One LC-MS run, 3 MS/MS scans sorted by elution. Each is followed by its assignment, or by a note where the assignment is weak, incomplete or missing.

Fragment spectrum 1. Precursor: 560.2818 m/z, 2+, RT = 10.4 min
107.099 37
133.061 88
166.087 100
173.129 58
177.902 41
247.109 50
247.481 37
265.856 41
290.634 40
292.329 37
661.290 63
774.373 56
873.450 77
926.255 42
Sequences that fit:
  VM(ox)VIC(pam)ENPK 35%
What each peak is:
661.290: y(5)
774.373: y(6)
873.450: y(7)
247.109: b(2)

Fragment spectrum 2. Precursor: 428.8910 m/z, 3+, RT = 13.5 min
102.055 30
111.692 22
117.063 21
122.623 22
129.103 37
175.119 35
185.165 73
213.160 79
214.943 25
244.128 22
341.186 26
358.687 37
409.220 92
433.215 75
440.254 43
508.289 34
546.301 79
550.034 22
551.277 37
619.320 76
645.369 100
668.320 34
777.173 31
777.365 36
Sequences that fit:
  KDPVEPE(-h2o)VAYR 75%
  KDPVE(-h2o)PEVAYR 15%
Localization is not certain.
Organism: Eubacterium maltosivorans
What each peak is, taking the likeliest candidate:
175.119: y(1)
409.220: y(3)
508.289: y(4)
619.320: y(5)
358.687: y(6)++
244.128: b(2)
341.186: b(3)
440.254: b(4)
777.365: b(7)
551.277: b(5)-H2O
102.055: imm E

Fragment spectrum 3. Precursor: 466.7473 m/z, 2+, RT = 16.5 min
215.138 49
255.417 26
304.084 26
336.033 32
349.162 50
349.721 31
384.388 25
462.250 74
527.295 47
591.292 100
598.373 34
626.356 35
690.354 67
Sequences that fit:
  ELVEIC(pam)R 75%
What each peak is:
349.162: y(2)
462.250: y(3)
591.292: y(4)
690.354: y(5)
215.138: a(2)

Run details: Taxonomy: Eubacterium maltosivorans. Recorded for this sample: material: cells; medium: basal medium with 2.5 g/L peptone and 2.5 g/L yeast extract; time: late exponential phase. The digest was prepared with trypsin. MS instrument: Orbitrap Exploris 480 | fragmentation: HCD.